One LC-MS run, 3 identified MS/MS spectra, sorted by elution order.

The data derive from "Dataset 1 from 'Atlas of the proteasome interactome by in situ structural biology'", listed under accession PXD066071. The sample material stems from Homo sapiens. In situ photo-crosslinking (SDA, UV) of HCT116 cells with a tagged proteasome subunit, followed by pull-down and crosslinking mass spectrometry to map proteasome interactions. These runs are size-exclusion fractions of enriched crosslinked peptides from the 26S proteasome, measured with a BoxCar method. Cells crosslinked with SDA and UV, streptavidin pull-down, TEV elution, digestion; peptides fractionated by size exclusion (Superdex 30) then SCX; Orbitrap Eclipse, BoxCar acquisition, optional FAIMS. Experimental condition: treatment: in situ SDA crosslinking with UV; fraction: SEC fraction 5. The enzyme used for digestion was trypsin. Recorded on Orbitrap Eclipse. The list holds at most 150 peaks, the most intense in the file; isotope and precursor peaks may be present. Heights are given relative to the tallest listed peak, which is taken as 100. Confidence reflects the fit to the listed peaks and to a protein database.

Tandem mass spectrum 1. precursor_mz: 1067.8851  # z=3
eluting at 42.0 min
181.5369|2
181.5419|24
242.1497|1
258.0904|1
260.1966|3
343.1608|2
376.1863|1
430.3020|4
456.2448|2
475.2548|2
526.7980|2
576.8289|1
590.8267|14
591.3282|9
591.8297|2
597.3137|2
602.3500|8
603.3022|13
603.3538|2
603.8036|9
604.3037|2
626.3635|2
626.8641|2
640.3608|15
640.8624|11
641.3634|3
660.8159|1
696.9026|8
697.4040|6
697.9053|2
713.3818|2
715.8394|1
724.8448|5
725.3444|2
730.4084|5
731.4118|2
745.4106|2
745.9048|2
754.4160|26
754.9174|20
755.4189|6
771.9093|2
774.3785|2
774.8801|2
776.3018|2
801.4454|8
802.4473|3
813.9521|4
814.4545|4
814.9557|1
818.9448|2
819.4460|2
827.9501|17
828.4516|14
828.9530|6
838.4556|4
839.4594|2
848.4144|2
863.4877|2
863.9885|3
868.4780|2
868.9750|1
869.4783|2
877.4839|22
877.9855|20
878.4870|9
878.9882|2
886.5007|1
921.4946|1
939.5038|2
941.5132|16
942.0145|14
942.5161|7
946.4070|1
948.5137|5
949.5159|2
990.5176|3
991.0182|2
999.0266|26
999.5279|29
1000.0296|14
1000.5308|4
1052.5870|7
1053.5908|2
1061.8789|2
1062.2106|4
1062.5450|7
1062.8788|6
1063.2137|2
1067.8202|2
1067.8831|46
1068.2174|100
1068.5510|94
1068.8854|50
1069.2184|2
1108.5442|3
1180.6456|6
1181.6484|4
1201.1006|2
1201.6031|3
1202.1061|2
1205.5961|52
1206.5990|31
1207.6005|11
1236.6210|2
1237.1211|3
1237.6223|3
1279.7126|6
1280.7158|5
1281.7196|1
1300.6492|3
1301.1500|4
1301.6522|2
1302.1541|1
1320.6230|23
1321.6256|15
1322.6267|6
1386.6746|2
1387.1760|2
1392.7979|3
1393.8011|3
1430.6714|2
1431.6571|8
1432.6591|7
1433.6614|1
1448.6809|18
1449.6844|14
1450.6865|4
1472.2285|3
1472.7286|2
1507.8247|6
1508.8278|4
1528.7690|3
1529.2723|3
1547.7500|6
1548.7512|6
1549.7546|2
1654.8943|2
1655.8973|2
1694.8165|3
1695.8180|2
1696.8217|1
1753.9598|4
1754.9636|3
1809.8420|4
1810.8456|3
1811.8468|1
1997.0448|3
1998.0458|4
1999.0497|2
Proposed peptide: KLW(+31.99)HQLTLQVLDFVQDPC(+57.02)FAQGDGLIK
Chance of being right: 85%
Marked peaks:
260.1966,y2 +IK
430.3020,y4 +GL
602.3500,y6 +GD
730.4084,y7 +Q
801.4454,y8 +A
948.5137,y9 +F
1108.5442,y10 +C(+57.02)
1205.5961,y11 +P
603.3022,y11²⁺
1320.6230,y12 +D
660.8159,y12²⁺
1448.6809,y13 +Q
724.8448,y13²⁺
1547.7500,y14 +V
774.3785,y14²⁺
1694.8165,y15 +F
1809.8420,y16 +D
597.3137,b4
838.4556,b6 +QL
939.5038,b7 +T
1052.5870,b8 +L
526.7980,b8²⁺
1180.6456,b9 +Q
590.8267,b9²⁺
1279.7126,b10 +V
640.3608,b10²⁺
1392.7979,b11 +L
696.9026,b11²⁺
1507.8247,b12 +D
754.4160,b12²⁺
1654.8943,b13 +F
827.9501,b13²⁺
1753.9598,b14 +V
877.4839,b14²⁺
941.5132,b15²⁺ +Q
1997.0448,b16 +D
999.0266,b16²⁺
1201.1006,b19²⁺ +PC(+57.02)F
1236.6210,b20²⁺ +A
1300.6492,b21²⁺ +Q
1386.6746,b23²⁺ +GD
713.3818,y7-NH3
1430.6714,y13-H2O
1431.6571,y13-NH3
715.8394,y13-H2O²⁺
1472.2285,y25-NH3²⁺
1528.7690,y26-NH3²⁺
921.4946,b7-H2O
745.4106,b12-H2O²⁺
745.9048,b12-NH3²⁺
818.9448,b13-H2O²⁺
868.4780,b14-H2O²⁺
990.5176,b16-NH3²⁺
1061.8789,precursor-H2O³⁺
1067.8831,precursor³⁺
242.1497,internal QL
258.0904,internal PC(+57.02)
343.1608,internal VQD
376.1863,internal LDF
456.2448,internal QVLD
475.2548,internal VLDF
591.3282,b9²⁺ iso1
591.8297,b9²⁺ iso2
603.3538,y6 iso1
603.8036,y11²⁺ iso1
604.3037,y11²⁺ iso2
640.8624,b10²⁺ iso1
641.3634,b10²⁺ iso2
697.4040,b11²⁺ iso1
697.9053,b11²⁺ iso2
725.3444,y13²⁺ iso1
731.4118,y7 iso1
754.9174,b12²⁺ iso1
755.4189,b12²⁺ iso2
774.8801,y14²⁺ iso1
802.4473,y8 iso1
819.4460,b13-H2O²⁺ iso1
828.4516,b13²⁺ iso1
828.9530,b13²⁺ iso2
839.4594,b6 iso1
868.9750,b14-H2O²⁺ iso1
869.4783,b14-H2O²⁺ iso2
877.9855,b14²⁺ iso1
878.4870,b14²⁺ iso2
878.9882,b14²⁺ iso3
942.0145,b15²⁺ iso1
942.5161,b15²⁺ iso2
949.5159,y9 iso1
991.0182,b16-NH3²⁺ iso1
999.5279,b16²⁺ iso1
1000.0296,b16²⁺ iso2
1000.5308,b16²⁺ iso3
1053.5908,b8 iso1
1062.2106,precursor-H2O³⁺ iso1
1062.5450,precursor-H2O³⁺ iso2
1062.8788,precursor-H2O³⁺ iso3
1068.2174,precursor³⁺ iso1
1068.5510,precursor³⁺ iso2
1068.8854,precursor³⁺ iso3
1181.6484,b9 iso1
1201.6031,b19²⁺ iso1
1202.1061,b19²⁺ iso2
1206.5990,y11 iso1
1207.6005,y11 iso2
1237.1211,b20²⁺ iso1
1237.6223,b20²⁺ iso2
1280.7158,b10 iso1
1281.7196,b10 iso2
1301.1500,b21²⁺ iso1
1301.6522,b21²⁺ iso2
1302.1541,b21²⁺ iso3
1321.6256,y12 iso1
1322.6267,y12 iso2
1387.1760,b23²⁺ iso1
1393.8011,b11 iso1
1432.6591,y13-NH3 iso1
1433.6614,y13-NH3 iso2
1449.6844,y13 iso1
1450.6865,y13 iso2
1472.7286,y25-NH3²⁺ iso1
1508.8278,b12 iso1
1529.2723,y26-NH3²⁺ iso1
1548.7512,y14 iso1
1549.7546,y14 iso2
1655.8973,b13 iso1
1695.8180,y15 iso1
1696.8217,y15 iso2
1754.9636,b14 iso1
1810.8456,y16 iso1
1811.8468,y16 iso2
1998.0458,b16 iso1
1999.0497,b16 iso2

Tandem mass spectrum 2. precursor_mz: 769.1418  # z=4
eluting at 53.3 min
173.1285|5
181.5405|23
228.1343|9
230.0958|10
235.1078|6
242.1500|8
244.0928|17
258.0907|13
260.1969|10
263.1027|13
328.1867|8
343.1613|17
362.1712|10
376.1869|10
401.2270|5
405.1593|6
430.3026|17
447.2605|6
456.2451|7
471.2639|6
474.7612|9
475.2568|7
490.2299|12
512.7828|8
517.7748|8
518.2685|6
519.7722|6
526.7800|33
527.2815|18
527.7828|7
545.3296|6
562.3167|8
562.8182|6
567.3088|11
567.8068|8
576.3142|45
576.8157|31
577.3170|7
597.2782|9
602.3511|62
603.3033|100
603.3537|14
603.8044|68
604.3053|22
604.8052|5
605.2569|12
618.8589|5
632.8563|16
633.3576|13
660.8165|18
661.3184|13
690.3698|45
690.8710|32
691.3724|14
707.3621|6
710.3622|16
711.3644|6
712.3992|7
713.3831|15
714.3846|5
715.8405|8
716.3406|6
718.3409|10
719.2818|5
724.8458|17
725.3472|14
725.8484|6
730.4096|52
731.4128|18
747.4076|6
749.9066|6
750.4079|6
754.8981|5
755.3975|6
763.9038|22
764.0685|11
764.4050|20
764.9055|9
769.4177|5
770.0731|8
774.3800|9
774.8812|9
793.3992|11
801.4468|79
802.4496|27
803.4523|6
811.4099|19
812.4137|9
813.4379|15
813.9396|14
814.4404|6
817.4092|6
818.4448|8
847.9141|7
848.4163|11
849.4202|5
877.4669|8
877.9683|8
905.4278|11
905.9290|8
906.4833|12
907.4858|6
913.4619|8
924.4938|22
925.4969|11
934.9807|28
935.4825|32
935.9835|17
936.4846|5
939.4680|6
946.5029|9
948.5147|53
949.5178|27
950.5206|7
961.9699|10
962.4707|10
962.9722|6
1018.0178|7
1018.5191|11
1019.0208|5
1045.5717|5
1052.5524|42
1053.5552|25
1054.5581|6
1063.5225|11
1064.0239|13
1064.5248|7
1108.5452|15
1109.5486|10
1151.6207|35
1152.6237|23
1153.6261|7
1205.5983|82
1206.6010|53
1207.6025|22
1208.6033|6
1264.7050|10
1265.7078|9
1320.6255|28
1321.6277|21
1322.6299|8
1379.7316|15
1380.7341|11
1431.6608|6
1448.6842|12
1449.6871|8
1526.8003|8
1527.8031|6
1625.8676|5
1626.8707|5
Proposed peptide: LW(+31.99)HQLTLQVLDFVQDPC(+57.02)FAQGDGLIK
Chance of being right: 85%
Marked peaks:
260.1969,y2 +IK
430.3026,y4 +GL
545.3296,y5 +D
602.3511,y6 +G
730.4096,y7 +Q
801.4468,y8 +A
401.2270,y8²⁺
948.5147,y9 +F
474.7612,y9²⁺
1108.5452,y10 +C(+57.02)
1205.5983,y11 +P
603.3033,y11²⁺
1320.6255,y12 +D
660.8165,y12²⁺
1448.6842,y13 +Q
724.8458,y13²⁺
774.3800,y14²⁺ +V
847.9141,y15²⁺ +F
905.4278,y16²⁺ +D
961.9699,y17²⁺ +L
597.2782,b4
710.3622,b5 +L
811.4099,b6 +T
924.4938,b7 +L
1052.5524,b8 +Q
526.7800,b8²⁺
1151.6207,b9 +V
576.3142,b9²⁺
1264.7050,b10 +L
632.8563,b10²⁺
1379.7316,b11 +D
690.3698,b11²⁺
1526.8003,b12 +F
763.9038,b12²⁺
1625.8676,b13 +V
813.4379,b13²⁺
877.4669,b14²⁺ +Q
934.9807,b15²⁺ +D
1063.5225,b17²⁺ +PC(+57.02)
712.3992,y7-H2O
713.3831,y7-NH3
1431.6608,y13-NH3
715.8405,y13-H2O²⁺
793.3992,b6-H2O
906.4833,b7-H2O
517.7748,b8-H2O²⁺
518.2685,b8-NH3²⁺
567.3088,b9-H2O²⁺
754.8981,b12-H2O²⁺
755.3975,b12-NH3²⁺
228.1343,internal QV
230.0958,internal PC(+57.02)-CO
235.1078,internal DF-CO
242.1500,internal QL
244.0928,internal QD
258.0907,internal PC(+57.02)
263.1027,internal DF
328.1867,internal VLD
343.1613,internal VQD
362.1712,internal DFV
376.1869,internal LDF
405.1593,internal PC(+57.02)F
456.2451,internal QVLD
475.2568,internal VLDF
490.2299,internal DFVQ
527.2815,b8²⁺ iso1
527.7828,b8²⁺ iso2
567.8068,b9-H2O²⁺ iso1
576.8157,b9²⁺ iso1
577.3170,b9²⁺ iso2
603.3537,y6 iso1
603.8044,y11²⁺ iso1
604.3053,y11²⁺ iso2
604.8052,y11²⁺ iso3
633.3576,b10²⁺ iso1
661.3184,y12²⁺ iso1
690.8710,b11²⁺ iso1
691.3724,b11²⁺ iso2
711.3644,b5 iso1
714.3846,y7-NH3 iso1
716.3406,y13-H2O²⁺ iso1
725.3472,y13²⁺ iso1
725.8484,y13²⁺ iso2
731.4128,y7 iso1
764.4050,b12²⁺ iso1
764.9055,b12²⁺ iso2
774.8812,y14²⁺ iso1
802.4496,y8 iso1
803.4523,y8 iso2
812.4137,b6 iso1
813.9396,b13²⁺ iso1
814.4404,b13²⁺ iso2
848.4163,y15²⁺ iso1
877.9683,b14²⁺ iso1
905.9290,y16²⁺ iso1
907.4858,b7-H2O iso1
925.4969,b7 iso1
935.4825,b15²⁺ iso1
935.9835,b15²⁺ iso2
936.4846,b15²⁺ iso3
949.5178,y9 iso1
950.5206,y9 iso2
962.4707,y17²⁺ iso1
962.9722,y17²⁺ iso2
1053.5552,b8 iso1
1054.5581,b8 iso2
1064.0239,b17²⁺ iso1
1064.5248,b17²⁺ iso2
1109.5486,y10 iso1
1152.6237,b9 iso1
1153.6261,b9 iso2
1206.6010,y11 iso1
1207.6025,y11 iso2
1208.6033,y11 iso3
1265.7078,b10 iso1
1321.6277,y12 iso1
1322.6299,y12 iso2
1380.7341,b11 iso1
1449.6871,y13 iso1
1527.8031,b12 iso1
1626.8707,b13 iso1

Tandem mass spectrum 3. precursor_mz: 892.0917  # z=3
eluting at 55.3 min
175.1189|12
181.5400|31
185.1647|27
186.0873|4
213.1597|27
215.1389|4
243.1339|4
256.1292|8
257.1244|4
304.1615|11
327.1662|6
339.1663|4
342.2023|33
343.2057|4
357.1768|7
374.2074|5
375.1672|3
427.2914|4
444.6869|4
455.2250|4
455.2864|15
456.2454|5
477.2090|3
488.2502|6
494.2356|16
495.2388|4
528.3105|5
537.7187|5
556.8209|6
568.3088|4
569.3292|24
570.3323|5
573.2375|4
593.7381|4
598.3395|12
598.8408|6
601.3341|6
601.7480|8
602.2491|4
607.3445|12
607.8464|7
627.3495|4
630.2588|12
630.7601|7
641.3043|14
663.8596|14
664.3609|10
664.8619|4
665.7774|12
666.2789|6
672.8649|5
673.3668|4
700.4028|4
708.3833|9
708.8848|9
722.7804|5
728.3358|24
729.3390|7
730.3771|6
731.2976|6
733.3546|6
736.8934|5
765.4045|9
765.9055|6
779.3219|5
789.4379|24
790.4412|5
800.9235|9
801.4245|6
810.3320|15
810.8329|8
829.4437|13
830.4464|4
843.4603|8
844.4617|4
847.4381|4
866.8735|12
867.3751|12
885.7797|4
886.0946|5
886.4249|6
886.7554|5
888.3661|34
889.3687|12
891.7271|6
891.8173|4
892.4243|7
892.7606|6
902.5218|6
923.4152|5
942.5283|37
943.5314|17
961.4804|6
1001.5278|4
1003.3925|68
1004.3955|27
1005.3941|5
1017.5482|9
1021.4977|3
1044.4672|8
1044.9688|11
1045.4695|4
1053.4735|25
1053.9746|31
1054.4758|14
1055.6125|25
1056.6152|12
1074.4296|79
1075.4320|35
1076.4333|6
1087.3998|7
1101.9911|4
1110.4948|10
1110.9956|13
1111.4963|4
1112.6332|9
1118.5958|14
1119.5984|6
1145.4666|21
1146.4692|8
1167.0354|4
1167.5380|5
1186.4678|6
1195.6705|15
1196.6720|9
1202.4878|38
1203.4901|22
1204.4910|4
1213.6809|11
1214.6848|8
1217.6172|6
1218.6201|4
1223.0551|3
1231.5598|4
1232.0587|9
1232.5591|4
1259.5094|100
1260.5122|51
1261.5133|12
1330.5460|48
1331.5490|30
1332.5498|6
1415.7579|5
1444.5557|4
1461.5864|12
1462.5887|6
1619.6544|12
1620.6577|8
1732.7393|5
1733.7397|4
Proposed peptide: VIEINPYLLGTMAGGAADC(+57.02)SFW(+3.99)ER
Chance of being right: 90%
Marked peaks:
175.1189,y1 +R
304.1615,y2 +E
494.2356,y3 +W(+3.99)
641.3043,y4 +F
728.3358,y5 +S
888.3661,y6 +C(+57.02)
444.6869,y6²⁺
1003.3925,y7 +D
1074.4296,y8 +A
537.7187,y8²⁺
1145.4666,y9 +A
573.2375,y9²⁺
1202.4878,y10 +G
601.7480,y10²⁺
1259.5094,y11 +G
630.2588,y11²⁺
1330.5460,y12 +A
665.7774,y12²⁺
1461.5864,y13 +M
731.2976,y13²⁺
1619.6544,y15 +GT
810.3320,y15²⁺
1732.7393,y16 +L
866.8735,y16²⁺
923.4152,y17²⁺ +L
1053.4735,y19²⁺ +PY
1110.4948,y20²⁺ +N
1167.0354,y21²⁺ +I
1231.5598,y22²⁺ +E
213.1597,b2 +VI
342.2023,b3 +E
455.2864,b4 +I
569.3292,b5 +N
829.4437,b7 +PY
942.5283,b8 +L
1055.6125,b9 +L
1112.6332,b10 +G
1213.6809,b11 +T
1415.7579,b13 +MA
477.2090,y3-NH3
1444.5557,y13-NH3
722.7804,y13-NH3²⁺
1044.4672,y19-H2O²⁺
1044.9688,y19-NH3²⁺
1101.9911,y20-NH3²⁺
1195.6705,b11-H2O
185.1647,a2
427.2914,a4
886.0946,precursor-H2O³⁺
186.0873,internal AGG
215.1389,internal IE-CO
243.1339,internal IE
257.1244,internal AGGA
339.1663,internal EIN-H2O
357.1768,internal EIN
374.2074,internal PYL
375.1672,internal NPY
488.2502,internal INPY
343.2057,b3 iso1
495.2388,y3 iso1
570.3323,b5 iso1
602.2491,y10²⁺ iso1
630.7601,y11²⁺ iso1
666.2789,y12²⁺ iso1
729.3390,y5 iso1
810.8329,y15²⁺ iso1
830.4464,b7 iso1
867.3751,y16²⁺ iso1
886.4249,precursor-H2O³⁺ iso1
886.7554,precursor-H2O³⁺ iso2
889.3687,y6 iso1
943.5314,b8 iso1
1004.3955,y7 iso1
1005.3941,y7 iso2
1045.4695,y19-NH3²⁺ iso1
1053.9746,y19²⁺ iso1
1054.4758,y19²⁺ iso2
1056.6152,b9 iso1
1075.4320,y8 iso1
1076.4333,y8 iso2
1110.9956,y20²⁺ iso1
1111.4963,y20²⁺ iso2
1146.4692,y9 iso1
1167.5380,y21²⁺ iso1
1196.6720,b11-H2O iso1
1203.4901,y10 iso1
1204.4910,y10 iso2
1214.6848,b11 iso1
1232.0587,y22²⁺ iso1
1232.5591,y22²⁺ iso2
1260.5122,y11 iso1
1261.5133,y11 iso2
1331.5490,y12 iso1
1332.5498,y12 iso2
1462.5887,y13 iso1
1620.6577,y15 iso1
1733.7397,y16 iso1